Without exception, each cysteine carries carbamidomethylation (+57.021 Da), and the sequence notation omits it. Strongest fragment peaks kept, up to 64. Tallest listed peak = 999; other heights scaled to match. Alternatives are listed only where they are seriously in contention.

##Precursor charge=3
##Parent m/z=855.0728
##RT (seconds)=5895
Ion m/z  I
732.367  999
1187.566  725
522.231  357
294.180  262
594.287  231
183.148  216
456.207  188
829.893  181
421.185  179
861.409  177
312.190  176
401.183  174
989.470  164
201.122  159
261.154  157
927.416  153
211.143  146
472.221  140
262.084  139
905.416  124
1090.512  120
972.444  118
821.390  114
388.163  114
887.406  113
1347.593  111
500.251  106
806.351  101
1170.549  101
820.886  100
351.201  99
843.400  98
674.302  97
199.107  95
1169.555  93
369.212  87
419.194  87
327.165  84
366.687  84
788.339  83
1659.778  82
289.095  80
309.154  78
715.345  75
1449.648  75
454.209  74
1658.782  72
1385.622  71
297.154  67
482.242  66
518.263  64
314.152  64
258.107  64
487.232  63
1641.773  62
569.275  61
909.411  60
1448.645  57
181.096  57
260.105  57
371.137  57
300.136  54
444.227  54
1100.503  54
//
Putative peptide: VTMSVQCVPLTCPTQEPITCNK 99%
Molecular formula: C106H179N29O36S4
Theoretical neutral mass: 2562.1950 Da
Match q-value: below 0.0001
Observed mass: 2562.197 Da
Peak labels:
- 181.096: int PT-H2O
- 183.148: int PL-CO
- 199.107: int PT
- 201.122: b2
- 211.143: int PL
- 258.107: int QE
- 260.105: int CV
- 261.154: y2
- 262.084: int TC
- 289.095: int QC
- 294.180: int PLT-H2O
- 309.154: y5-H2O 2+
- 312.190: int PLT
- 314.152: b3-H2O
- 327.165: int PTQ
- 366.687: y6 2+
- 388.163: int VQC
- 401.183: b4-H2O
- 419.194: b4
- 421.185: y3
- 456.207: int PTQE
- 472.221: int PLTC
- 487.232: int VQCV
- 500.251: b5-H2O
- 518.263: b5
- 522.231: y4
- 569.275: int PLTCP
- 594.287: y10 2+
- 674.302: y11 2+
- 715.345: y6-NH3
- 732.367: y6
- 788.339: b7-H2O
- 806.351: b7
- 820.886: y14-H2O 2+
- 821.390: y14-H2O 2+ isotope
- 829.893: y14 2+
- 843.400: y7-H2O
- 861.409: y7
- 887.406: b8-H2O
- 905.416: b8
- 972.444: y8-NH3
- 989.470: y8
- 1090.512: y9
- 1169.555: y10-H2O
- 1170.549: y10-NH3
- 1187.566: y10
- 1347.593: y11
- 1448.645: y12
- 1449.648: y12 isotope
- 1658.782: y14
- 1659.778: y14 isotope

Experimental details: The analysed material came from Sparus aurata. Proteins were subjected to digestion with trypsin. Instrument of acquisition: Q Exactive.